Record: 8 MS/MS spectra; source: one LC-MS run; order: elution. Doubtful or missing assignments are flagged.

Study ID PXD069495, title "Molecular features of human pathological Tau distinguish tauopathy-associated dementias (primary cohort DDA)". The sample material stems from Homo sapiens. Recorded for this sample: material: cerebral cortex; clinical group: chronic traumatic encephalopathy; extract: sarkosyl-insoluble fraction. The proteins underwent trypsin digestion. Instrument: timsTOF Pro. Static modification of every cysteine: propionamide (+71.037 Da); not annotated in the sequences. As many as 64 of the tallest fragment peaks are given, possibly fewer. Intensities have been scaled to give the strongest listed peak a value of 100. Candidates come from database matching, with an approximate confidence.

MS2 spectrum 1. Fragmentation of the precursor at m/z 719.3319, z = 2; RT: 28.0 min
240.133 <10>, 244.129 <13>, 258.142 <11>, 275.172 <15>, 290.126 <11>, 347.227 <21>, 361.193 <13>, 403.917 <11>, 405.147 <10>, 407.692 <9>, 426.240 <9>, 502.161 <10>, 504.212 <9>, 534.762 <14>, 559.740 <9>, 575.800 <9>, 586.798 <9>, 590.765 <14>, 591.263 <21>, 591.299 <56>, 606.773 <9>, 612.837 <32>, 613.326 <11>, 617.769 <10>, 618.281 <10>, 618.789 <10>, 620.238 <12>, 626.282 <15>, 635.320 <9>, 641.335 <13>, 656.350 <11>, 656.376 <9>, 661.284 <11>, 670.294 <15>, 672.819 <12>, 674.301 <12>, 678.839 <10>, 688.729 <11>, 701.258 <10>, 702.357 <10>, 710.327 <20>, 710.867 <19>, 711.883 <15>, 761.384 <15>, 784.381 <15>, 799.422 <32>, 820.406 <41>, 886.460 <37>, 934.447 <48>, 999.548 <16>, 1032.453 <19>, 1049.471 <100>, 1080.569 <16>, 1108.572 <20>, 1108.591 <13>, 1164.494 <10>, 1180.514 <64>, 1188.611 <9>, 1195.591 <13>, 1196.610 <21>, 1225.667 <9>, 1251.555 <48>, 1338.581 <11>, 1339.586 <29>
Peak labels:
mz,ion
347.227,y3
591.299,y5
820.406,y7
934.447,y8
1049.471,y9
1180.514,y10
590.765,y10++
1251.555,y11
626.282,y11++
1338.581,y12
258.142,b3
504.212,b5
1032.453,y9-NH3
617.769,y11-NH3++
661.284,y12-NH3++
240.133,b3-H2O
710.327,precursor-H2O++
405.147,SAMD internal
First choice: VSAMDNTQEN(+0.98)SLK, fairly high
Formula: C57H96N16O25S; Protein match: Isoform 2 of Band 4.1-like protein 1 (EPB41L1, Q9H4G0-2); Order not fixed by the main ion series: T7-Q8, E9-N10, S11-K13

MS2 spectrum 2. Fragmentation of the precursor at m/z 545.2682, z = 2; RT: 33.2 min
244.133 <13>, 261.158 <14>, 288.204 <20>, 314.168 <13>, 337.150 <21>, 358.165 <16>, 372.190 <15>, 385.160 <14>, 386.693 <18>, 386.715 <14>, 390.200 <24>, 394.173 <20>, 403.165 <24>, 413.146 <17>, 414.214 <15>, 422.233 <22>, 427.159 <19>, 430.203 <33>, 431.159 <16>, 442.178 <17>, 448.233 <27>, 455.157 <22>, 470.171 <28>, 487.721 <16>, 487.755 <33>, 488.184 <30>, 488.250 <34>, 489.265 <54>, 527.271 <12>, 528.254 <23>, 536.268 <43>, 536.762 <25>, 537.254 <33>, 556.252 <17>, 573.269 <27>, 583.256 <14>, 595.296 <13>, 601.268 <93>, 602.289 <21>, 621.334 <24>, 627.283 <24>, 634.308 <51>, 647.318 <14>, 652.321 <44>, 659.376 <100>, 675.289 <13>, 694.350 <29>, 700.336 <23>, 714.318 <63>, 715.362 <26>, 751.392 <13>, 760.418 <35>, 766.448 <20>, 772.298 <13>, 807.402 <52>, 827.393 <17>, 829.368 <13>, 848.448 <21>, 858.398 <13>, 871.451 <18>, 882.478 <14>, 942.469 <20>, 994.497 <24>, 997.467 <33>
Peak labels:
mz,ion
261.158,y2
390.200,y3
489.265,y4
659.376,y6
760.418,y7
422.233,y8++
487.755,y9++
431.159,b4
488.184,b5
601.268,b6
700.336,b7
829.368,b8
244.133,y2-NH3
372.190,y3-H2O
413.146,b4-H2O
470.171,b5-H2O
583.256,b6-H2O
403.165,a4
573.269,a6
536.268,precursor-H2O++
536.762,precursor-NH3++
First choice: DMT(-18.01)TGIVENK, medium; else D(-18.01)MTTGIVENK, very low
Protein match: Guanine nucleotide-binding protein G(z) subunit alpha (GNAZ, P19086)

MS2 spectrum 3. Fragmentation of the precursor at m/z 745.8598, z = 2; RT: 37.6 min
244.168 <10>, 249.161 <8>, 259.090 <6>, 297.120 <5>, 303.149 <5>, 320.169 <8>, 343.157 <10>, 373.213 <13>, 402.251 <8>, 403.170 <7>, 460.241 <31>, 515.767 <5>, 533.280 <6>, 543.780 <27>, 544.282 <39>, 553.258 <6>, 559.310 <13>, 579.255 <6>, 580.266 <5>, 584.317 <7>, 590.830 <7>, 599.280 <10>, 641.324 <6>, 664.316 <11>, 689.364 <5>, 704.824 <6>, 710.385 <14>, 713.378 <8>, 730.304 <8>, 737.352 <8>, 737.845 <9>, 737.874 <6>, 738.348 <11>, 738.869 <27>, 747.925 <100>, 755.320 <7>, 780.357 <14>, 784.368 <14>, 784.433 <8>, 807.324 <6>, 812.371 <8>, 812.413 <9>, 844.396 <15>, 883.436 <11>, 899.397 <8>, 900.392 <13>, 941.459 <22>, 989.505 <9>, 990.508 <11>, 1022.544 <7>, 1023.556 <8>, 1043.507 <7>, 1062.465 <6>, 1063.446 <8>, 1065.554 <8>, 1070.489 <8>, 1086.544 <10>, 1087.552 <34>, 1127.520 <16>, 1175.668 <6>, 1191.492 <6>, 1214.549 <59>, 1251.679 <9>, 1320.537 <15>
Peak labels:
mz,ion
373.213,y3
460.241,y4
559.310,y5
812.413,y8
941.459,y9
1070.489,y10
1127.520,y11
1214.549,y12
664.316,y13++
249.161,a2
737.352,precursor-NH3++
First choice: YLSGEEN(-17.03)GVVSPEK, medium

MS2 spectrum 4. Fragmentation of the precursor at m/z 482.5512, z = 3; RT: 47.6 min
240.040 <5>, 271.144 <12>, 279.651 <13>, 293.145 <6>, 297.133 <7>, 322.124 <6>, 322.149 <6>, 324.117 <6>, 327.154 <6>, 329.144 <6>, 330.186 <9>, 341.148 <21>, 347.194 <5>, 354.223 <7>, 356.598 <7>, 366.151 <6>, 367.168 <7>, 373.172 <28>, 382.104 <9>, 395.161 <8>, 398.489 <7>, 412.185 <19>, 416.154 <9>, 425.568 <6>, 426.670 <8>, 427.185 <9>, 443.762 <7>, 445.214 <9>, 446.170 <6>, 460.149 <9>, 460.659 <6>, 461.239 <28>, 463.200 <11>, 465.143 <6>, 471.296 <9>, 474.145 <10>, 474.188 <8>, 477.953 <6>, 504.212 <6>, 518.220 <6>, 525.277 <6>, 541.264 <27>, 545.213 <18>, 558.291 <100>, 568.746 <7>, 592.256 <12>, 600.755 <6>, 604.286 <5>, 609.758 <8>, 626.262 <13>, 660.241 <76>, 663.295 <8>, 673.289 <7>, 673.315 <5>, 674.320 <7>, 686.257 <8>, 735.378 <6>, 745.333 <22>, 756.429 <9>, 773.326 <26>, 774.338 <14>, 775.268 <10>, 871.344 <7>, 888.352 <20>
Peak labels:
mz,ion
347.194,y3
461.239,y4
558.291,y5
279.651,y5++
673.315,y6
545.213,b4
660.241,b5
773.326,b6
888.352,b7
541.264,y5-NH3
745.333,a6
341.148,PNE internal
412.185,PNEA internal
416.154,YHD internal
First choice: D(-18.01)FYHDLDPNEAK, medium; else DFYHD(-18.01)LDPNEAK, very low
Protein match: Heat shock 70 kDa protein 12A (HSPA12A, O43301)

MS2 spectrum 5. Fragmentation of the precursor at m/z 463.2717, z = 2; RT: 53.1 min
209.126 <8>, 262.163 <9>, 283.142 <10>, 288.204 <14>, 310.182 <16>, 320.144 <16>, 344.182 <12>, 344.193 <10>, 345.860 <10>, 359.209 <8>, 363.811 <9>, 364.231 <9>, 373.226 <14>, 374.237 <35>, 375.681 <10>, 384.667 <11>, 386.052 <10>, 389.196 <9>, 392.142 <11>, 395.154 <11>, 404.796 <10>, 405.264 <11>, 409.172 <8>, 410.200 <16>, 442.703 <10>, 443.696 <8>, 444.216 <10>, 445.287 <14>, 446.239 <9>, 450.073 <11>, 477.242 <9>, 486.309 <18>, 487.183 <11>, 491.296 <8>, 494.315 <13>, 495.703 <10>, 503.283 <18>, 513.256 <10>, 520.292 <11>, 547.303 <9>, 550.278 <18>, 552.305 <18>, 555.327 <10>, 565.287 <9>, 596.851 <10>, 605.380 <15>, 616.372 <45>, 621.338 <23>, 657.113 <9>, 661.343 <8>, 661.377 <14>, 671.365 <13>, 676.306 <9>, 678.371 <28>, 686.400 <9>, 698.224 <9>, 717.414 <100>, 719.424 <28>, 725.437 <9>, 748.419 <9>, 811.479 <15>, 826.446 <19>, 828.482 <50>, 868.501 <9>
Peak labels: none
First choice: no peptide assigned

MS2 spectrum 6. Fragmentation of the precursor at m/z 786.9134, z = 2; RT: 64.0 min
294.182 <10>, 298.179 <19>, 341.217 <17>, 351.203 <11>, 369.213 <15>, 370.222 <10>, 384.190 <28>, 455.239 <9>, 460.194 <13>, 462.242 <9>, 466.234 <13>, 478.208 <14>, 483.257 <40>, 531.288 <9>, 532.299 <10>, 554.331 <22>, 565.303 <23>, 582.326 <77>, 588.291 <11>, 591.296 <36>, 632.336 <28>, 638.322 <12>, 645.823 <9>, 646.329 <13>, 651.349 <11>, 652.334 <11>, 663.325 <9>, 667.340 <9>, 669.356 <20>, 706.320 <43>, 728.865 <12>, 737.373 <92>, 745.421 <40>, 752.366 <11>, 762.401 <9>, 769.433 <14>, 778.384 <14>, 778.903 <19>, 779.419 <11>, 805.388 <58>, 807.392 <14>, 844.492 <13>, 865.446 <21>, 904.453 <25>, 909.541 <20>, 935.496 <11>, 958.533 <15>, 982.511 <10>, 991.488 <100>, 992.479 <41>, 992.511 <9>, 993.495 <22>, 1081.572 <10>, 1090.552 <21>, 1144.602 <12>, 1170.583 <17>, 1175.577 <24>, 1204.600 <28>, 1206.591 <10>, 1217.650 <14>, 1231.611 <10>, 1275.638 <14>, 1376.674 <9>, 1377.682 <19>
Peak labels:
mz,ion
478.208,y3
591.296,y4
706.320,y5
805.388,y6
904.453,y7
991.488,y8
1090.552,y9
1204.600,y10
1275.638,y11
638.322,y11++
1376.674,y12
737.373,y13++
298.179,b3
369.213,b4
483.257,b5
582.326,b6
669.356,b7
982.511,b10
460.194,y3-H2O
728.865,y13-NH3++
351.203,b4-H2O
466.234,b5-NH3
565.303,b6-NH3
651.349,b7-H2O
652.334,b7-NH3
341.217,a4
554.331,a6
384.190,PTAN internal
First choice: VPTANVSVVDLT(+27.99)CR, fairly high
Formula: C66H113N19O23S; Protein match: Glyceraldehyde-3-phosphate dehydrogenase (GAPDH, P04406); Order not fixed by the main ion series: T12-R14

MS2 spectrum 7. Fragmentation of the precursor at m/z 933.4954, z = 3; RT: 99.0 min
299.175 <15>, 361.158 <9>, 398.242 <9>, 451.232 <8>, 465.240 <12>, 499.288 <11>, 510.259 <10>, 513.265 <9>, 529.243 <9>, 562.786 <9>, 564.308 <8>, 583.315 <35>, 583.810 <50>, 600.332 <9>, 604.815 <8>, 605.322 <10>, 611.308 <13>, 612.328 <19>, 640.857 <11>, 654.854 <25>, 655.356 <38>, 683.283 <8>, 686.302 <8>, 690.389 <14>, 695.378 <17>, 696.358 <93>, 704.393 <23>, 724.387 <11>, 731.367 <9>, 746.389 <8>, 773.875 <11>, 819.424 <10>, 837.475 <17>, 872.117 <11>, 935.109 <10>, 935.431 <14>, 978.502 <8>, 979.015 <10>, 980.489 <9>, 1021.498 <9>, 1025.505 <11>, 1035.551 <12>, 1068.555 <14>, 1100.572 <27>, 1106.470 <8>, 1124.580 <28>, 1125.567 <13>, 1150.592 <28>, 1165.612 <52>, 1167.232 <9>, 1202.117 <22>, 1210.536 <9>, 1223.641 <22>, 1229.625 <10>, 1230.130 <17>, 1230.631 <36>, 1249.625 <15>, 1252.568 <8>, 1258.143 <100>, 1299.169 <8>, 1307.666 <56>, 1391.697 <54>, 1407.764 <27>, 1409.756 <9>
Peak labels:
mz,ion
510.259,y4
611.308,y5
724.387,y6
837.475,y7
1068.555,y10
1165.612,y11
583.315,y11++
1391.697,y13
696.358,y13++
1150.592,y21++
1229.625,y23++
1258.143,y24++
1307.666,y25++
872.117,y25+++
398.242,b5
499.288,b6
600.332,b7
731.367,b8
605.322,b12++
654.854,b13++
1407.764,b14
704.393,b14++
1249.625,y24-NH3++
1299.169,y25-NH3++
695.378,b14-H2O++
451.232,DHVV internal
655.356,b13++ M+1
1230.130,y23++ M+1
1230.631,y23++ M+2
First choice: ALVGGTTMIIDHVVPEPGSSLLTSFEK, high
Formula: C125H204N30O40S; Protein match: Dihydropyrimidinase-related protein 1 (CRMP1, Q14194); Termini: one end was not made by the enzyme; Order not fixed by the main ion series: A1-L2, I9-H12, P15-E16, G18-S20, S24-K27

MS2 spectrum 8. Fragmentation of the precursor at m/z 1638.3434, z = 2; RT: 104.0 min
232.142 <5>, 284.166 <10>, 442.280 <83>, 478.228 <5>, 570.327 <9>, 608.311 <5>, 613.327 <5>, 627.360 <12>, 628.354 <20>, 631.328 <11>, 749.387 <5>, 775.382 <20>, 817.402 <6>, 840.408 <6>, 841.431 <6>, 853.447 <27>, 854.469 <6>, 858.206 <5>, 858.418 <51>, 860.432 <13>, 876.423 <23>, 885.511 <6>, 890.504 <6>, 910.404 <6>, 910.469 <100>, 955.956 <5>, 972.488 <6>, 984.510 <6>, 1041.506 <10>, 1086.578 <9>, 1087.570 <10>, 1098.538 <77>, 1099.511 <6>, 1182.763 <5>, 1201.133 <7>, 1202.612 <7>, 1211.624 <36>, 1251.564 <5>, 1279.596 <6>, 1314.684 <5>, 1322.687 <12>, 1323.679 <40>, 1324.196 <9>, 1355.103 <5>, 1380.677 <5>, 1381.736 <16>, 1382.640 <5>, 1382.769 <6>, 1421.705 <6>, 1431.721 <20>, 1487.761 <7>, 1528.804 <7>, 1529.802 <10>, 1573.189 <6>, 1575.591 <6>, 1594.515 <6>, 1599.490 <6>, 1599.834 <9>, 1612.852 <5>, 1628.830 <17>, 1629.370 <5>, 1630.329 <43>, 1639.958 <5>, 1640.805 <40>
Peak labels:
mz,ion
232.142,y2
442.280,y4
570.327,y5
627.360,y6
853.447,y8
910.469,y9
1041.506,y10
1098.538,y11
1211.624,y12
1381.736,y14
1528.804,y15
1599.834,y16
1380.677,y27++
1487.761,y29++
631.328,b6
775.382,b8
876.423,b9
1086.578,b11
1314.684,b13
972.488,y19-H2O++
613.327,b6-H2O
858.418,b9-H2O
1529.802,y15 M+1
First choice: STLITDGSTPIN(+0.98)LFNTAFGLLGMGPEGQPLGR, medium; else STLITDGSTPINLFNTAFGLLGMGPEGQPLGR with an M+1 precursor, very low; else STLITDGSTPINLFN(+0.98)TAFGLLGMGPEGQPLGR, very low
Protein match: Major vault protein (MVP, Q14764)